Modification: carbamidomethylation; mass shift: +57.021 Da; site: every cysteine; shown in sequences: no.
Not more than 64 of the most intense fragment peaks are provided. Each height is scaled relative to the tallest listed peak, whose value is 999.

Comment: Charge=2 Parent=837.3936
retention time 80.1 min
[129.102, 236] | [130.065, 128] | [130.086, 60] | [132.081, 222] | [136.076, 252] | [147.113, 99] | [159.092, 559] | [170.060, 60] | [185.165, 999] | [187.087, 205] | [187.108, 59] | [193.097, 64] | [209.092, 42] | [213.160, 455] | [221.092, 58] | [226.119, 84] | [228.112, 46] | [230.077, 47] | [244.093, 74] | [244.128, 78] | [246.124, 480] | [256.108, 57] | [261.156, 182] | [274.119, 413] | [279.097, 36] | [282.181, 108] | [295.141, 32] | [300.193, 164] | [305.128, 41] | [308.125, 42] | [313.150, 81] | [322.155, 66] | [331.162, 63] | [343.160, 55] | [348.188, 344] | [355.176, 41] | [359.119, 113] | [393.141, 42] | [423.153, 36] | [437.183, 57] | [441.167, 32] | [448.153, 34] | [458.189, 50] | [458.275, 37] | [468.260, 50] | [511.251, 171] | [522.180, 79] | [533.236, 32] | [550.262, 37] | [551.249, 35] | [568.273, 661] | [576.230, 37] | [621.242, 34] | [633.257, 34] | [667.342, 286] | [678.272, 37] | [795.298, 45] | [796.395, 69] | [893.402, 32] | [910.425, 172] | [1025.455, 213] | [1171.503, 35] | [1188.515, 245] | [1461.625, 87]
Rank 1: LVSWYDNEVGYSNK
Chance of being right: 0.99
Mods: none
Molecular formula: C76H108N18O25
Theoretical neutral mass: 1672.7733 Da
Error: -0.4 ppm
Explained intensity: 83%
Bonds covered: 11 of 13
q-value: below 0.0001
Protein: Glyceraldehyde-3-phosphate dehydrogenase (gapA, B4EXT7)
Position in protein: 308-321
Peak assignments: {"y(1)": 147.113, "y(2)": 261.156, "y(3)": 348.188, "y(4)": 511.251, "y(5)": 568.273, "y(6)": 667.342, "y(8)": 910.425, "y(9)": 1025.455, "y(10)": 1188.515, "y(12)": 1461.625, "b(2)": 213.160, "b(3)": 300.193, "y(1)-H2O": 129.102, "y(1)-NH3": 130.086, "y(2)-NH3": 244.128, "y(3)-NH3": 331.162, "y(5)-H2O": 550.262, "y(5)-NH3": 551.249, "y(8)-NH3": 893.402, "b(3)-H2O": 282.181, "b(4)-H2O": 468.260, "a(2)": 185.165, "internal VS": 187.108, "internal GY-CO": 193.097, "internal GY": 221.092, "internal DN": 230.077, "internal NE": 244.093, "internal SW-CO": 246.124, "internal SW-H2O": 256.108, "internal SW": 274.119, "internal YD": 279.097, "internal GYS": 308.125, "internal NEV": 343.160, "internal DNE": 359.119, "internal YDN": 393.141, "internal SWY": 437.183, "internal DNEV": 458.189, "internal YDNE": 522.180, "imm. Y": 136.076, "imm. W": 159.092}

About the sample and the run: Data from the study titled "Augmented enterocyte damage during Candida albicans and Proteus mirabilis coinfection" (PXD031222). Species listed for the study: Candida albicans and Proteus mirabilis HI4320. Recorded for this sample: strain: HI4320; medium: KBM cell culture medium; treatment: none (unconditioned medium); time: 5 h. Digested with trypsin. Source instrument: Q Exactive HF.